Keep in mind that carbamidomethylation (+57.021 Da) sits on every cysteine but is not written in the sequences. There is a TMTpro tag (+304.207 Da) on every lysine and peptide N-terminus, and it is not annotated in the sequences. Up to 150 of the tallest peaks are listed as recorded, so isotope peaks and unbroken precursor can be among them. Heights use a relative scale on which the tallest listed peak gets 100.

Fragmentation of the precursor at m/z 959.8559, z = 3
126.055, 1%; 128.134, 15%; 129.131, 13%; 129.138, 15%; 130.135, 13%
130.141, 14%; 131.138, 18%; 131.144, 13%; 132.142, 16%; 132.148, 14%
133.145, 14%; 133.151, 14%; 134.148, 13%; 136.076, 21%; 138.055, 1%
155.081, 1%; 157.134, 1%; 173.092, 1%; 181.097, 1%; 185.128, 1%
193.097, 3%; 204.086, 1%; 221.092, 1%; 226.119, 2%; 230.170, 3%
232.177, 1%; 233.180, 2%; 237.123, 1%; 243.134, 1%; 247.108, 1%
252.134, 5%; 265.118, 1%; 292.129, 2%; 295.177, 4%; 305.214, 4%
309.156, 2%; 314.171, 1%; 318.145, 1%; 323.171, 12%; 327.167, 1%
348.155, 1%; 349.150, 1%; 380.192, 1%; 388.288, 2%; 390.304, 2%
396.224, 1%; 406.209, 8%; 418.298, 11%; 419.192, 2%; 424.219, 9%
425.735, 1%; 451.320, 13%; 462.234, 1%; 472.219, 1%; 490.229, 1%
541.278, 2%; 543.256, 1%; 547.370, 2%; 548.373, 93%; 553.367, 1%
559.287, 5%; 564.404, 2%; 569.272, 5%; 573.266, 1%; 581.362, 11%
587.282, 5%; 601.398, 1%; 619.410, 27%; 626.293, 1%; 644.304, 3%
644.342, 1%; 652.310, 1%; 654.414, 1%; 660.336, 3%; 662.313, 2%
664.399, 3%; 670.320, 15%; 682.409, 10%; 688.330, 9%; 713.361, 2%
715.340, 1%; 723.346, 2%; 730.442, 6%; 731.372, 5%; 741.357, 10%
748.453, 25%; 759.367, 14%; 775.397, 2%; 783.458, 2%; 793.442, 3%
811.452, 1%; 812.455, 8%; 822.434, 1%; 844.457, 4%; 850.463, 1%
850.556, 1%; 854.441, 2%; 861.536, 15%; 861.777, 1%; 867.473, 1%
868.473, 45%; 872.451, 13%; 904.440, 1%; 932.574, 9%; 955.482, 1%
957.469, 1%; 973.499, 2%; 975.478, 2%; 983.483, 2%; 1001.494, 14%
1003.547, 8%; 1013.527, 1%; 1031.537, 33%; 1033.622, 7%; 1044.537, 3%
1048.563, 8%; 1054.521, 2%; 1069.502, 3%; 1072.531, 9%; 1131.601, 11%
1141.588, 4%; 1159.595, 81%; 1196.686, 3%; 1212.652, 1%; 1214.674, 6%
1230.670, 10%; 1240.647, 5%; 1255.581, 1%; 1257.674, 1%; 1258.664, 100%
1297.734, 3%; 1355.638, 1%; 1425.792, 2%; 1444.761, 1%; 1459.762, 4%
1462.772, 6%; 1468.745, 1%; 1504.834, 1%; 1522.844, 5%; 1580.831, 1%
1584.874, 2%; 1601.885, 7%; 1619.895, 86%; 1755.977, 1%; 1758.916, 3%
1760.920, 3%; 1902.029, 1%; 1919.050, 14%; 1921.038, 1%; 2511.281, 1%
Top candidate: LYTEGYQVPPGATYTAIEAPK, 99%
PTMs: only the fixed ones
Formula: C121[13C]14H207N25[15N]4O39
Calculated monoisotopic mass: 2876.5457 Da
Cleavages seen: 19 of 20
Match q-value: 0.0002
Neutral mass: 2876.546 Da
Fragment annotation: b8 at 1258.664, y2 at 548.373, y13 at 1619.895, b7 at 1159.595, b5 at 868.473, b6 at 1031.537, y3 at 619.410, y4 at 748.453, imm. Y at 136.076, tag reporter at 131.138, tag reporter at 132.142, y5 at 861.536, tag reporter at 128.134, tag reporter at 129.138, tag reporter at 130.141, tag reporter at 133.151, tag reporter at 133.145, tag reporter at 132.148, tag reporter at 129.131, y1 at 451.320, tag reporter at 130.135, tag reporter at 134.148, tag reporter at 131.144, PPGA internal at 323.171, b2 at 581.362, a7 at 1131.601, b1 at 418.298, b3 at 682.409, a8 at 1230.670, PPGAT internal at 424.219, y6 at 932.574, a6 at 1003.547, y7 at 1033.622, y13-H2O at 1601.885, y4-H2O at 730.442, PPGATY internal at 587.282, y12 at 1522.844, b8-H2O at 1240.647, PPG internal at 252.134, intact tag at 305.214, b7-H2O at 1141.588, b4-H2O at 793.442, y8 at 1196.686, y9 at 1297.734, GY-CO internal at 193.097, b3-H2O at 664.399, YQ internal at 292.129, PGA internal at 226.119, a1 at 390.304, a4 at 783.458, y11 at 1425.792, b5-H2O at 850.463, GY internal at 221.092, y12-H2O at 1504.834, GYQ internal at 349.150, PGATY internal at 490.229, PGAT internal at 327.167, b6-H2O at 1013.527, PG internal at 155.081, y3-H2O at 601.398, a2 at 553.367, b4 at 811.452, YT internal at 265.118, IE internal at 243.134, b12 at 1580.831, YT-CO internal at 237.123, YT-H2O internal at 247.108, AI-CO internal at 157.134, AI internal at 185.128, AIE internal at 314.171, AT internal at 173.092, a3 at 654.414

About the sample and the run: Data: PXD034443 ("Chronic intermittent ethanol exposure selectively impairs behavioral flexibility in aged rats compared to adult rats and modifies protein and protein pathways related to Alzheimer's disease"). Sample: Rattus norvegicus. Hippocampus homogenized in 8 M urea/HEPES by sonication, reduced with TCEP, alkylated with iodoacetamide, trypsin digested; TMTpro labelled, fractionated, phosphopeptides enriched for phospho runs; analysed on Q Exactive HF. The sample: material: hippocampus; time: aged (70 weeks old at start); tmt mix: ethanol gavage and water gavage rats; fraction: 4. The digesting enzyme was trypsin. Spectra were acquired on Q Exactive HF.